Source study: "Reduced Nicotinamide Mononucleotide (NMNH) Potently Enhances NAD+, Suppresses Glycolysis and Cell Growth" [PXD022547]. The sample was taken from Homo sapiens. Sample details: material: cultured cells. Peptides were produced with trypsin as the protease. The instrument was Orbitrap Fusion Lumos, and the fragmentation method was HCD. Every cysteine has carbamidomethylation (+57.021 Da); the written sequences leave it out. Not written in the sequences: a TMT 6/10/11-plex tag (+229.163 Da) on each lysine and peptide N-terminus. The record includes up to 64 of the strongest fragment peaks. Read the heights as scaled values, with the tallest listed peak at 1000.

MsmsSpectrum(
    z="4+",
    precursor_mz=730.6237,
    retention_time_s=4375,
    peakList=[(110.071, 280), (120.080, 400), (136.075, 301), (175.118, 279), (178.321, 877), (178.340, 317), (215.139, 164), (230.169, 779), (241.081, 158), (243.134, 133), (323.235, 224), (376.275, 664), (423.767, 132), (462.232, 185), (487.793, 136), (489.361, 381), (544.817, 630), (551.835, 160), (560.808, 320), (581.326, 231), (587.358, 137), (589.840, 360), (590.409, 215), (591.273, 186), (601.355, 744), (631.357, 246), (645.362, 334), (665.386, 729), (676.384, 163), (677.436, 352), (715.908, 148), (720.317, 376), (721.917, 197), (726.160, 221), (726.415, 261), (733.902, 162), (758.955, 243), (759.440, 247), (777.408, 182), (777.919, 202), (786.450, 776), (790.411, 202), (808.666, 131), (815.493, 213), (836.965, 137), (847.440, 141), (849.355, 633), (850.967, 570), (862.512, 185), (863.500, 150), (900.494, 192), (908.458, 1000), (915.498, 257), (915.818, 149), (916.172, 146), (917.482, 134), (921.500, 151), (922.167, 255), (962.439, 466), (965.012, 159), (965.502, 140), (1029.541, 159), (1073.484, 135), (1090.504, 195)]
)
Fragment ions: tag ion at 230.17, b_9++ at 786.45, b_6++ at 601.36, b_7++ at 665.39, y_7+ at 849.36, b_5++ at 544.82, b_10++ at 850.97, y_8+ at 962.44, y_6+ at 720.32, y_1+ at 175.12, b_11++ at 915.50, y_9+ at 1090.50, y_5+ at 591.27, y_4+ at 462.23, b_4++ at 487.79, y_9-NH3+ at 1073.48, b_3++ at 423.77
Candidate: KMQQNIQELEEQLEEEESAR (99%)
Modifications: only the fixed ones
Elemental formula: C116[13C]8H205N31[15N]2O45S
Theoretical neutral mass: 2918.4697 Da
Matched intensity: 38%
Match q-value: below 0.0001
Source protein: Myosin-9 (MYH9, P35579)
Protein positions: 940-959
Taxon: Homo sapiens
Precursor neutral mass: 2918.466 Da
Order not shown by the fragments: K1-Q3, E8-L9, E17-A19